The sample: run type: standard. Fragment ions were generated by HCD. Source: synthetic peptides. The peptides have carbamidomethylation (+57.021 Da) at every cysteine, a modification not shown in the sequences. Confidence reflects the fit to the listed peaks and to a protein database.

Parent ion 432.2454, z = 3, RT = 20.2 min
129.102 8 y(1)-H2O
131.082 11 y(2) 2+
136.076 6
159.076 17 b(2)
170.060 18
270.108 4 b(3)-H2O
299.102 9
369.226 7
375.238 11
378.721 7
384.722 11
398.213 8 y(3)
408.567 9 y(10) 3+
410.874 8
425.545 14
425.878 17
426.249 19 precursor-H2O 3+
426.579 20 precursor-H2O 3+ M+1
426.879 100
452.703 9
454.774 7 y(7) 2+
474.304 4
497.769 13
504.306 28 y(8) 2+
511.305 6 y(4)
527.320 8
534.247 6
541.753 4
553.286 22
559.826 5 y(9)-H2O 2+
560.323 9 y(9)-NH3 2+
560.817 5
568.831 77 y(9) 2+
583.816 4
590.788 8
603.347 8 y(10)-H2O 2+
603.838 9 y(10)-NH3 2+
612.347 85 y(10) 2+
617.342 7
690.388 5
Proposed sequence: ASEVRQLLHNK, almost certain, 99%
Mods: none
Chemical formula: C55H95N19O17
Precursor mass error: -0.7 ppm
Explained intensity: 52%
Neutral mass: 1293.714 Da
Order not fixed by the main ion series: R5-L7, N10-K11